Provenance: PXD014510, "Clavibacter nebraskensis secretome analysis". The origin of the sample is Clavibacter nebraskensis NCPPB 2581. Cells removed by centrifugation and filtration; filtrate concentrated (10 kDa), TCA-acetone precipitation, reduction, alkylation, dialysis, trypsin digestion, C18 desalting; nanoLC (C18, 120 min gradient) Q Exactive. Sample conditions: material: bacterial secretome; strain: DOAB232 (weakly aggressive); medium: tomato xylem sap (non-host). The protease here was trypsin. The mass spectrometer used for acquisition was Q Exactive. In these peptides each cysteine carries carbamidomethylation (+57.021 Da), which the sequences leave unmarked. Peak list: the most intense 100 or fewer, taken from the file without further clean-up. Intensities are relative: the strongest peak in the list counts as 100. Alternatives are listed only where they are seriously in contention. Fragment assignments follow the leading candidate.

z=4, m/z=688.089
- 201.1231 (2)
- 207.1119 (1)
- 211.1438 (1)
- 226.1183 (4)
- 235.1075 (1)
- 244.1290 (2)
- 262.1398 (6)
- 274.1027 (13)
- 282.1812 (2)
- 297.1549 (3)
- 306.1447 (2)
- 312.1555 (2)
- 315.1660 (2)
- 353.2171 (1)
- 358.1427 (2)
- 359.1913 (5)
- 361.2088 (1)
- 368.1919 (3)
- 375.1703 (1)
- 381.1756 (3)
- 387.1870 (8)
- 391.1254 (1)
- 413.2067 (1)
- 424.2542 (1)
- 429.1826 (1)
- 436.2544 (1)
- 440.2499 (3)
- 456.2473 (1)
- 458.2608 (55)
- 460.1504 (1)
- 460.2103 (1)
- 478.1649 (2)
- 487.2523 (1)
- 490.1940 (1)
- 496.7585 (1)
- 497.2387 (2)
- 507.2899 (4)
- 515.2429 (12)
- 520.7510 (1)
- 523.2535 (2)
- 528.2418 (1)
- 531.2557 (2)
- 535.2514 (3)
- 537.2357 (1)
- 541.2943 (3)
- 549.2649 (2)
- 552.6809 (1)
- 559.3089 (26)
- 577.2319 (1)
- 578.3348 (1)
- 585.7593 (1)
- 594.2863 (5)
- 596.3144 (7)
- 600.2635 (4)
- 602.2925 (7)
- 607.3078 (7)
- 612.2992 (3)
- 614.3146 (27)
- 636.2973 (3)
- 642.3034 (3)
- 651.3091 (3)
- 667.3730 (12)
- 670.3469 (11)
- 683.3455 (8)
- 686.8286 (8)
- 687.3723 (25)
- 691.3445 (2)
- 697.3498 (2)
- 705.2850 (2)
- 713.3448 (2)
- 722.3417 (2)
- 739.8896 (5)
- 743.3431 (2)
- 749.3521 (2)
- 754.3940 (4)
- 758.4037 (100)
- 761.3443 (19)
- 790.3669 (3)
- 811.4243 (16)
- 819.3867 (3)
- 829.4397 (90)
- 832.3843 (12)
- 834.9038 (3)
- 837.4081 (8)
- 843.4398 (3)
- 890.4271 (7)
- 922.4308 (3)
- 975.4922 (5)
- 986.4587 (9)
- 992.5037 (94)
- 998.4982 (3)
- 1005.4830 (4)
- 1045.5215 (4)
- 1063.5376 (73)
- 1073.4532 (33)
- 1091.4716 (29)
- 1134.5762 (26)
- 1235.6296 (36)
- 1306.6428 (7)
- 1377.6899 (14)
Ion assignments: 262.14 y_2, 361.21 y_3, 458.26 y_4, 559.31 y_5, 758.40 y_7, 829.44 y_8, 992.50 y_9, 496.76 y_9²⁺, 1063.54 y_10, 1134.58 y_11, 1235.63 y_12, 1377.69 y_14, 274.10 b_3, 387.19 b_4, 515.24 b_5, 614.31 b_6, 761.34 b_7, 832.38 b_8, 1091.47 b_11, 244.13 y_2-H2O, 440.25 y_4-H2O, 541.29 y_5-H2O, 670.35 y_6-NH3, 811.42 y_8-H2O, 1045.52 y_10-H2O, 497.24 b_5-H2O, 697.35 b_7-CH4SO, 743.34 b_7-H2O, 1073.45 b_11-H2O, 359.19 a_4, 487.25 a_5, 207.11 AY-CO internal, 211.14 PL internal, 235.11 AY internal, 282.18 PLA internal, 306.14 AAY internal, 312.16 PVD internal, 315.17 AAAT internal, 353.22 PLAA internal, 375.17 QVM[Oxidation] internal, 391.13 M[Oxidation]AGD internal, 424.25 PLAAA internal, 456.25 DIQV internal
Top candidate: SADIQVM[Oxidation]AGDSPLAAATAAYAAQTPVDK
Confidence: very strong, 99%
Mods: oxidation on M7
Molecular formula: C117H189N31O43S
Monoisotopic mass: 2748.3276 Da
Explained intensity: 77%
Backbone bonds with an ion: 18 of 27
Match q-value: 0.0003
From protein: Conserved secreted protein (CMN_00466, A0AAI8ZGD3)
Location: 115-142
Species: Clavibacter nebraskensis
Order taken from the database: S1-D3, G9-S11, P12-A14, A22-Q23, D27-K28